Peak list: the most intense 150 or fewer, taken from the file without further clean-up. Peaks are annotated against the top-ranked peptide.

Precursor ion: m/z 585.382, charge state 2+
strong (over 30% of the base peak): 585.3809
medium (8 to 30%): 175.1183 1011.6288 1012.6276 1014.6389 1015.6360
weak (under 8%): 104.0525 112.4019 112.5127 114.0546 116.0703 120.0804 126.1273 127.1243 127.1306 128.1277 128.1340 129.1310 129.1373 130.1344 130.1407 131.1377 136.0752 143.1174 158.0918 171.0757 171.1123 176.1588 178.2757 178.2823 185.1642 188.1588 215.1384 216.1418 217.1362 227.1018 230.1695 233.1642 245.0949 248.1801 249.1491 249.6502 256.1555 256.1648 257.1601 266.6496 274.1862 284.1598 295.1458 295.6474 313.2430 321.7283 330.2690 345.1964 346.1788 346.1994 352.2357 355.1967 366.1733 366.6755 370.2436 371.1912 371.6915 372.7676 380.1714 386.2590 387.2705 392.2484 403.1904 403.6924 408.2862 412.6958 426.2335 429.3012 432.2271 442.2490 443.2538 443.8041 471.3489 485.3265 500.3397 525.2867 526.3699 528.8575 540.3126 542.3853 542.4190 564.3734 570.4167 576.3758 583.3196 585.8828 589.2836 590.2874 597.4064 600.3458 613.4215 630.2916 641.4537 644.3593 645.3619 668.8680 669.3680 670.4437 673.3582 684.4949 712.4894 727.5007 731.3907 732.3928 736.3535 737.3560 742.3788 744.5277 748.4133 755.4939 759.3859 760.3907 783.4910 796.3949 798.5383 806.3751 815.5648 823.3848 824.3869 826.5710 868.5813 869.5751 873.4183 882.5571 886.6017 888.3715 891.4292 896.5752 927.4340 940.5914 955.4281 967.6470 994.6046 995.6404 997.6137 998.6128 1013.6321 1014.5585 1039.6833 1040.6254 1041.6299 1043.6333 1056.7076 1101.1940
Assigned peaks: y1 = 175.1183; y2 = 274.1862; y3 = 387.2705; y4 = 744.5277; y4++ = 372.7676; y5 = 815.5648; y5++ = 408.2862; y6 = 886.6017; y6++ = 443.8041; y8 = 1056.7076; y8++ = 528.8575; b1 = 114.0546; b2 = 171.0757; b3 = 284.1598; b4 = 355.1967; b5 = 426.2335; b6 = 783.4910; b6++ = 392.2484; b7 = 896.5752; b8 = 995.6404; y1-NH3 = 158.0918; y2-NH3 = 257.1601; y3-NH3 = 370.2436; y4-NH3 = 727.5007; y5-NH3 = 798.5383; y6-NH3 = 869.5751; y8-NH3 = 1039.6833; a3 = 256.1648; a6 = 755.4939; a7 = 868.5813; a8 = 967.6470; precursor-H2O++ = 576.3758; precursor++ = 585.3809; int(GI-CO) = 143.1174; int(GI) = 171.1123; int(AK[+229.1629]) = 429.3012; int(K[+229.1629]L) = 471.3489; int(AAK[+229.1629]) = 500.3397; int(AK[+229.1629]L) = 542.3853; int(K[+229.1629]LV) = 570.4167; int(IAAK[+229.1629]) = 613.4215; int(AK[+229.1629]LV) = 641.4537; whole tag = 230.1695; reporter = 126.1273; reporter = 127.1243; reporter = 127.1306; reporter = 128.1277; reporter = 128.1340; reporter = 129.1310; reporter = 129.1373; reporter = 130.1344; reporter = 130.1407; reporter = 131.1377; precursor++ M+1 = 585.8828
Leading candidate: [+42.0106]-AGIAAK[+229.1629]LVR
Match probability: 0.99
Mods: acetylation on the N-terminus and a TMT 6/10/11-plex tag on K6
Calculated monoisotopic mass: 1168.7495 Da
Explained intensity: 65%
Protein match: Calpain-2 catalytic subunit (CAPN2, A0A8C0SUD0)
Measured neutral mass: 1168.749 Da
Order taken from the database: none

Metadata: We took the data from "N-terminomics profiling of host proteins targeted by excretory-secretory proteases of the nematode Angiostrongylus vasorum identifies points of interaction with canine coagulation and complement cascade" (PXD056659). Organisms in this study: Canis lupus familiaris and Angiostrongylus vasorum. Conditions of this sample: material: plasma (citrate); health: healthy; tmt channels: Angiostrongylus vasorum ESP-treated and PBS control, 5 dogs each; extract: post-polymer N-terminal peptides (TAILS). Proteins were subjected to digestion with trypsin. Instrument and fragmentation method: Orbitrap Fusion Lumos, HCD.